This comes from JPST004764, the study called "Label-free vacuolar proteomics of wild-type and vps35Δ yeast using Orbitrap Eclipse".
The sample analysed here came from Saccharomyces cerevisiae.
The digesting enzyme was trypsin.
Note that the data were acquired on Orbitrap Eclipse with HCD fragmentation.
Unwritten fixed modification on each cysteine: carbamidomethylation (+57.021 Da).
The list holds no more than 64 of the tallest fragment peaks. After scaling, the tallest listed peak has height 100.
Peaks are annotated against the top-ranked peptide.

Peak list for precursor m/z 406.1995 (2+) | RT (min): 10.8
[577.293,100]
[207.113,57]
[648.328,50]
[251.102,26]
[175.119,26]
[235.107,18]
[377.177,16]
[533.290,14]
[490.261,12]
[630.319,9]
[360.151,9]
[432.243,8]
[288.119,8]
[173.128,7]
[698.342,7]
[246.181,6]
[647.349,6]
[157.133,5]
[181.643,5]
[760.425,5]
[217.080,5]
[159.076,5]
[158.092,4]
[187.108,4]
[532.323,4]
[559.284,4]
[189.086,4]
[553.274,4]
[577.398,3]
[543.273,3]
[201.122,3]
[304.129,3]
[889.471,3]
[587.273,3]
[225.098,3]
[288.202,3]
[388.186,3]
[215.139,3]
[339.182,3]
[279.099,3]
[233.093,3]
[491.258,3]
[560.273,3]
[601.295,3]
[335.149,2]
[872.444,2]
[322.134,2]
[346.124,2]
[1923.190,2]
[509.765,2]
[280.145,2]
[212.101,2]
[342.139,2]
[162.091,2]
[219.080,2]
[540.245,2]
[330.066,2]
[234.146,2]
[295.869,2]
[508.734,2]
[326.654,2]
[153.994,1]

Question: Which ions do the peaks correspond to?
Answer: 175.12 = y1, 377.18 = y3, 490.26 = y4, 577.29 = y5, 648.33 = y6, 235.11 = b2, 158.09 = y1-NH3, 360.15 = y3-NH3, 559.28 = y5-H2O, 280.15 = y5-H2O(2+), 630.32 = y6-H2O, 304.13 = b3-H2O, 207.11 = a2, 159.08 = internal AS, 173.13 = internal SL-CO, 201.12 = internal SL

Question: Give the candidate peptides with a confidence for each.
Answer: YASLSDR [99%]

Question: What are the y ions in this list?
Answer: y1, y3, y4, y5 and y6.

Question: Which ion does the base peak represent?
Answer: Assignment for m/z 577.293: y5, i.e. the last 5 residues (SLSDR), charge 1+.